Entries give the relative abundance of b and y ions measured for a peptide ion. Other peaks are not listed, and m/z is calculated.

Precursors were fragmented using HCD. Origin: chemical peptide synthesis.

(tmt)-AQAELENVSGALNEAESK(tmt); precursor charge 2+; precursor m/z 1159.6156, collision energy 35
301.207 37 b_1
376.276 35 y_1
429.266 55 b_2
463.308 65 y_2
500.303 35 b_3
592.350 30 y_3
629.346 100 b_4
663.387 46 y_4
742.430 52 b_5
792.430 20 y_5
871.472 67 b_6
906.473 39 y_6
985.515 76 b_7
1019.557 28 y_7
1084.584 50 b_8
1090.594 15 y_8
1147.616 37 y_9
1171.616 22 b_9
1228.637 15 b_10
1234.648 71 y_10
1299.674 25 b_11
1333.716 21 y_11
1412.758 13 b_12
1447.759 29 y_12
1526.801 8 b_13
1576.802 21 y_13
1655.844 11 b_14
1689.886 16 y_14
1726.881 5 b_15
1818.928 7 y_15
1855.923 7 b_16
1889.965 7 y_16
1942.956 2 b_17

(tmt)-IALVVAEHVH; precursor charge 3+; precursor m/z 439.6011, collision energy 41
156.077 24 y_1
196.606 2 y_3^2
255.145 13 y_2
296.646 2 y_5^2
343.254 30 b_1
392.204 7 y_3
414.291 100 b_2
521.247 3 y_4
527.375 83 b_3
592.284 7 y_5
626.444 20 b_4
691.352 2 y_6
725.512 1 b_5

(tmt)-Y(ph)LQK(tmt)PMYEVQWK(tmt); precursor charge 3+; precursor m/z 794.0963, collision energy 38
376.276 65 y_1
473.200 33 b_1
536.304 100 b_4^2
562.355 75 y_2
584.830 9 b_5^2
586.284 15 b_2
650.350 30 b_6^2
690.414 52 y_3
714.343 28 b_3
731.882 26 b_7^2
789.482 40 y_4
796.403 67 b_8^2
833.973 14 y_9^2
845.938 25 b_9^2
898.003 7 y_10^2
909.967 21 b_10^2
918.525 20 y_5
954.544 10 y_11^2
1003.007 3 b_11^2
1071.600 14 b_4
1081.588 17 y_6
1212.628 3 y_7
1309.681 33 y_8

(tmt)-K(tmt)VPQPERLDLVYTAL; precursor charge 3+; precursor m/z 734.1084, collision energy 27
132.102 32 y_1
203.139 79 y_2
294.218 9 b_1^2
304.187 32 y_3
343.752 50 b_2^2
456.308 35 b_4^2
467.250 15 y_4
569.355 12 b_6^2
587.428 6 b_1
647.406 3 b_7^2
686.497 9 b_2
703.948 3 b_8^2
761.461 29 b_9^2
818.003 24 b_10^2
867.538 100 b_11^2
949.069 94 b_12^2
999.593 62 b_13^2
1035.112 26 b_14^2
1289.710 9 y_11
1514.821 6 y_13

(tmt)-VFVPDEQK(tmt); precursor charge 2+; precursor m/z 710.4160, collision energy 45
329.239 100 b_1
376.276 23 y_1
476.307 81 b_2
504.334 12 y_2
575.375 16 b_3
633.377 17 y_3
748.404 5 y_4
787.455 3 b_5
845.457 25 y_5
944.525 2 y_6
1091.593 1 y_7

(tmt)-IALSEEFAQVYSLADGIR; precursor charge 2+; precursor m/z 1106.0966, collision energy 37
175.119 19 y_1
343.254 45 b_1
345.224 100 y_3
414.291 42 b_2
527.375 28 b_3
531.289 5 y_5
614.407 13 b_4
644.373 3 y_6
731.405 7 y_7
743.450 14 b_5
872.493 22 b_6
894.468 6 y_8
993.536 5 y_9
1019.561 11 b_7
1090.598 12 b_8
1121.595 4 y_10
1192.632 3 y_11
1218.657 10 b_9
1317.725 4 b_10
1339.700 5 y_12
1684.818 4 y_15

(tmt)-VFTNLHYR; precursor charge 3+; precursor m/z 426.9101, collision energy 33
175.119 31 y_1
238.124 52 y_3^2
294.666 13 y_4^2
329.239 57 b_1
338.182 85 y_2
351.688 3 y_5^2
402.212 2 y_6^2
471.274 1 b_6^2
475.241 100 y_3
475.746 2 y_7^2
476.307 58 b_2
577.355 36 b_3
588.325 21 y_4
691.398 52 b_4
702.368 12 y_5
803.416 4 y_6
804.482 8 b_5
950.484 3 y_7

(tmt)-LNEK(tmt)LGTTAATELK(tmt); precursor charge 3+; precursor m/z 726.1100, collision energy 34
343.254 33 b_1
376.276 77 y_1
457.297 36 b_2
472.302 35 b_4^2
489.360 57 y_2
528.845 48 b_5^2
557.355 31 b_6^2
586.340 19 b_3
607.879 48 b_7^2
618.402 30 y_3
658.403 69 b_8^2
693.922 100 b_9^2
719.450 53 y_4
729.440 77 b_10^2
779.964 38 b_11^2
790.487 45 y_5
795.995 26 y_11^2
844.485 54 b_12^2
860.516 10 y_12^2
861.524 34 y_6
901.027 21 b_13^2
917.538 36 y_13^2
962.572 17 y_7
1063.620 8 y_8
1120.641 17 y_9
1233.725 6 y_10

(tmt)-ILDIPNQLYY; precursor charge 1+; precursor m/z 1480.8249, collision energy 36
343.254 12 b_1
456.338 7 b_2
571.365 100 b_3
684.449 13 b_4
781.502 1 b_5
895.545 2 b_6
1023.604 3 b_7

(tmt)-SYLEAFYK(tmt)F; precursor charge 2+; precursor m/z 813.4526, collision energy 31
317.202 46 b_1
480.266 50 b_2
523.344 49 y_2
593.350 64 b_3
686.407 63 y_3
722.392 90 b_4
730.913 100 b_8^2
793.429 84 b_5
833.476 59 y_4
904.513 83 y_5
940.498 78 b_6
1033.556 70 y_6
1103.561 40 b_7
1146.640 57 y_7
1309.703 43 y_8

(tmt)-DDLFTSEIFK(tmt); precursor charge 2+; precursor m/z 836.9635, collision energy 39
345.197 27 b_1
376.276 46 y_1
460.224 100 b_2
523.344 35 y_2
573.308 29 b_3
636.428 16 y_3
720.377 19 b_4
765.471 7 y_4
821.424 9 b_5
852.503 12 y_5
908.456 6 b_6
953.551 12 y_6
1037.499 21 b_7
1100.619 8 y_7
1150.583 10 b_8
1213.703 7 y_8
1297.651 4 b_9
1328.730 3 y_9

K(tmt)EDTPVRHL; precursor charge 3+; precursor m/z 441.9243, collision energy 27
132.102 8 y_1
244.158 5 b_2^2
301.671 6 b_3^2
311.195 62 y_5^2
352.195 10 b_4^2
361.719 47 y_6^2
419.233 7 y_7^2
425.262 16 y_3
487.308 31 b_2
524.330 16 y_4
528.306 10 b_7^2
596.835 21 b_8^2
602.335 82 b_3
621.383 100 y_5
703.382 18 b_4

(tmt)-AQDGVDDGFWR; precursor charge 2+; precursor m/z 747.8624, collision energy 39
175.119 45 y_1
301.207 36 b_1
361.198 5 y_2
429.266 14 b_2
544.293 43 b_3
565.288 100 y_4
601.314 12 b_4
680.315 35 y_5
700.383 9 b_5
795.342 4 y_6
815.410 21 b_6
894.410 2 y_7
930.437 28 b_7
951.432 34 y_8
987.458 17 b_8
1066.459 4 y_9
1134.526 8 b_9
1194.517 4 y_10
1320.606 4 b_10

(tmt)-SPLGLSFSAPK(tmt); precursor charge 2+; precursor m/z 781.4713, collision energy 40
317.202 52 b_1
376.276 16 y_1
414.255 4 b_2
473.328 100 y_2
527.339 13 b_3
544.366 15 y_3
584.361 22 b_4
623.374 2 y_10^2
631.398 16 y_4
697.445 15 b_5
778.466 7 y_5
784.477 10 b_6
865.498 7 y_6
931.545 4 b_7
1018.577 7 b_8
1035.604 5 y_8
1089.614 3 b_9
1245.740 3 y_10